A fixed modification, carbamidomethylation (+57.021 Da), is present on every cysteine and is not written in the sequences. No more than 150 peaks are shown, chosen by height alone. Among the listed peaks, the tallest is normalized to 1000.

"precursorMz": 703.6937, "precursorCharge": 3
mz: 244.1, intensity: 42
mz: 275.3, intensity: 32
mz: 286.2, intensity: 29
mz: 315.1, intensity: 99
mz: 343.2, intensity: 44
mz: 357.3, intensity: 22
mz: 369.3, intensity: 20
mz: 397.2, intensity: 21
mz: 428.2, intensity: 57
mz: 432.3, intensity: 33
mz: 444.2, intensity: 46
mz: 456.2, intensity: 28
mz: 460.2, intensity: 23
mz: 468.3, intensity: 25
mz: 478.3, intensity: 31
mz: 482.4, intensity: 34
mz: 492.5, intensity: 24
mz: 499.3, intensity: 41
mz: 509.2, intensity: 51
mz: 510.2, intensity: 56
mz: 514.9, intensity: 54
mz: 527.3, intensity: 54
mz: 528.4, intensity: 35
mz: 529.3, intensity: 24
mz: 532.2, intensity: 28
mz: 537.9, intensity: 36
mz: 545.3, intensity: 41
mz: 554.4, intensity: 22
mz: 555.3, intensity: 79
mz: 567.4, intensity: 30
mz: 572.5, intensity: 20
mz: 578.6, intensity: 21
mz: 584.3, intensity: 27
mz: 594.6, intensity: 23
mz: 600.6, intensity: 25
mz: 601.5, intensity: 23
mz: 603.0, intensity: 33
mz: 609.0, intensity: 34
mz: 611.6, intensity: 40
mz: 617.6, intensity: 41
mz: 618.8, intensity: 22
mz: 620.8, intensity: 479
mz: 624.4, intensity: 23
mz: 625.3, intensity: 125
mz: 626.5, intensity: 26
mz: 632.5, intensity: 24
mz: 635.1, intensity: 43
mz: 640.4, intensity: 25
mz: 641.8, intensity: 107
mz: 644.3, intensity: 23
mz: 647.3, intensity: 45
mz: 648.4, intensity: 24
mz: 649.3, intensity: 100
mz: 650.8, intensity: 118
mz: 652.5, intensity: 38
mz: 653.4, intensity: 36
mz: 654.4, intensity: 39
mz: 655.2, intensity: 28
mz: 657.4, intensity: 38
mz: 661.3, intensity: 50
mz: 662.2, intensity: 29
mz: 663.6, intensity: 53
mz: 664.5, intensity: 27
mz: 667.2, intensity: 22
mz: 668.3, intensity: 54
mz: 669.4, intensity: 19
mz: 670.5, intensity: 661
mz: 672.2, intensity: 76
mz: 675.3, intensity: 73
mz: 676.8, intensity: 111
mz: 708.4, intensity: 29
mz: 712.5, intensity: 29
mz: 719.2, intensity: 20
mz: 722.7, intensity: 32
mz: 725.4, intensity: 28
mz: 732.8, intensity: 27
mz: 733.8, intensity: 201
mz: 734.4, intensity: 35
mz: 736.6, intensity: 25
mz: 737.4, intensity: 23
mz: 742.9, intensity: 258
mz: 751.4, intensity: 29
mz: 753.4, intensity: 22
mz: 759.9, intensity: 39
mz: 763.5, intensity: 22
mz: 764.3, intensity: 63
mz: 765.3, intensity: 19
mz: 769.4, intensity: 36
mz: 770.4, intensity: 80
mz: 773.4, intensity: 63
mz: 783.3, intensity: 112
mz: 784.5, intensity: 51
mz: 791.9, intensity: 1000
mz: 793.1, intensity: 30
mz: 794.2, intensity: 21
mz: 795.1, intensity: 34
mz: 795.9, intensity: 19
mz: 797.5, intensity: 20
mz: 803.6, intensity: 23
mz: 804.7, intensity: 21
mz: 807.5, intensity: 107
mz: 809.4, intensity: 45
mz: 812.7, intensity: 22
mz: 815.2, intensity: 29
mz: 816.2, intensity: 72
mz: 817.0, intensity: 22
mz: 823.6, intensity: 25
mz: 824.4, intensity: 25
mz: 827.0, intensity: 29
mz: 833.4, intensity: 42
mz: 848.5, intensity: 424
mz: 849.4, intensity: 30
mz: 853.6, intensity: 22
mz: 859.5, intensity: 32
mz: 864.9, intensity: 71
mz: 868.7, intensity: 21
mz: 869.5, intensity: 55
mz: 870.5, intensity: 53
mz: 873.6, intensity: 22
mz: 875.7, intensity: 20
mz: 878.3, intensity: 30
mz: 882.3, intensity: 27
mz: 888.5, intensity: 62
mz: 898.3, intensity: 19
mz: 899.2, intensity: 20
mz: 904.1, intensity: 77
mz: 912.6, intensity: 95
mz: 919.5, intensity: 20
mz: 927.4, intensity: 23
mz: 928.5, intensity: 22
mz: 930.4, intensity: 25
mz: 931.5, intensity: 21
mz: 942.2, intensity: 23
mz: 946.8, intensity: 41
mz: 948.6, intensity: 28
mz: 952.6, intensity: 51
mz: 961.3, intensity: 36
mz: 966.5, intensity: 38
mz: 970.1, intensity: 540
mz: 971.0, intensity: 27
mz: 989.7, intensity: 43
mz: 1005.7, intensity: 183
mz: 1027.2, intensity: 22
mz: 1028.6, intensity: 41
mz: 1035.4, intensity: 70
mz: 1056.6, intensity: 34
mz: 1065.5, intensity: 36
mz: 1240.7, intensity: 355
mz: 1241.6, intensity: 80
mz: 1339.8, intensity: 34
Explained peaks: none made
Putative peptide: unknown
Observed mass: 2108.059 Da

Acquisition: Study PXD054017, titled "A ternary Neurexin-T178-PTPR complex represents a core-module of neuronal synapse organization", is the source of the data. The study's record names Mus musculus and Rattus norvegicus. Conditions of this sample: material: brain membrane fraction; treatment: affinity purification with anti-GBRA1; method: Orbitrap Elite, CID top10. Cleavage enzyme: trypsin. Fragment tolerance: 0.5 m/z.